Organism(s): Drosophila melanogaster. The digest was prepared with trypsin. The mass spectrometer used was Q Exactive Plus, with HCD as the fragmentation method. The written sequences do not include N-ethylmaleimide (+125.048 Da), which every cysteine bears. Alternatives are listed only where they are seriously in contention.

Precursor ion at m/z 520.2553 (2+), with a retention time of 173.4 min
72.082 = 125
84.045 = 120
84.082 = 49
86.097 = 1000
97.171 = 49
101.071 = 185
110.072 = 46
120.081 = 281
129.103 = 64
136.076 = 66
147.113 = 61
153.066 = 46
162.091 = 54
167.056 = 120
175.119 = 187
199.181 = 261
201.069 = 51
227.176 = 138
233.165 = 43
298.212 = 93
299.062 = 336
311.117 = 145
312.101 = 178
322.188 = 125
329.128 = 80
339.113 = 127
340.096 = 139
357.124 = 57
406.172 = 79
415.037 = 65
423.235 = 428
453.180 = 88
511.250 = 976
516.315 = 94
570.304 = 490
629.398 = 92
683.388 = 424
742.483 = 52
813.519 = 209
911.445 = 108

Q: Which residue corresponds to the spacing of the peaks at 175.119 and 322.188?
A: gap=147.069; residue=phenylalanine (F); residue mass=147.068

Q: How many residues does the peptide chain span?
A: The peptide has 7 residues.

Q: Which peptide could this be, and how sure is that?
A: QCLFTFR
Confidence: 99%

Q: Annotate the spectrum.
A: 175.119 (y1), 322.188 (y2), 423.235 (y3), 570.304 (y4), 683.388 (y5), 911.445 (y6), 357.124 (b2), 339.113 (b2-H2O), 340.096 (b2-NH3), 453.180 (b3-NH3), 101.071 (a1), 329.128 (a2), 511.250 (precursor-H2O^2), 84.045 (imm(Q-NH3)), 86.097 (imm(L/I)), 120.081 (imm(F))
Probably mixed in: LLALLGQALK [z=2] - 147.113 (y1), 227.176 (b2), 298.212 (b3), 516.315 (y5), 629.398 (y6), 742.483 (y7), 813.519 (y8)